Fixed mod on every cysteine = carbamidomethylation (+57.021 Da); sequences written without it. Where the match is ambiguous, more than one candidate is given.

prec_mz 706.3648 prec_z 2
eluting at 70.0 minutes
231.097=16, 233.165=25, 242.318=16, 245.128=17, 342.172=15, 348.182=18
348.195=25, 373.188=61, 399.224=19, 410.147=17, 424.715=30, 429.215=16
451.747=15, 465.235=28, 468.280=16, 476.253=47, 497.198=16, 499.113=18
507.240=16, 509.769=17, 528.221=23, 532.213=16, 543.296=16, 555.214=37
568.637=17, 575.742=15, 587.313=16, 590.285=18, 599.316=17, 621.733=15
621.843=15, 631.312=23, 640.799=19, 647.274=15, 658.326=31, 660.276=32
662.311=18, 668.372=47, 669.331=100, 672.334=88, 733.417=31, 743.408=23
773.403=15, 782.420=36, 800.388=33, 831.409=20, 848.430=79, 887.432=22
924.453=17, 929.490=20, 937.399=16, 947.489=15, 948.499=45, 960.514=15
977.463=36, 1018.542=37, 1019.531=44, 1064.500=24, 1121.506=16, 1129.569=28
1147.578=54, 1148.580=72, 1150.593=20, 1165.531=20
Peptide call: FLSQPFQVAEVF
Reliability: 0.99
Mods: none | Chemical formula: C69H98N14O18 | Precursor error: -2.3 ppm | Intensity explained: 36% | Bond coverage: 6 of 11 | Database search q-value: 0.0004 | Organism: Homo sapiens
What each peak is:
y4: 465.235
b3: 348.195
b4: 476.253
b7: 848.430
b8: 947.489
b9: 1018.542
b10: 1147.578
b7-NH3: 831.409
b8-H2O: 929.490
b10-H2O: 1129.569
a2: 233.165
internal QPF: 373.188
internal VAEV: 399.224
internal PFQVA: 543.296
internal PFQVAE: 672.334
b10 isotope: 1148.580

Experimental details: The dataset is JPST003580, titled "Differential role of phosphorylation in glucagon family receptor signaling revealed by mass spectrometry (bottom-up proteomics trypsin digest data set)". The biological source of the sample is Homo sapiens. Conditions of this sample: strain: FreeStyle 293-F; material: cells; treatment: glucagon (1-29); dose: 1 µM; time: 10 min. Enzyme: trypsin.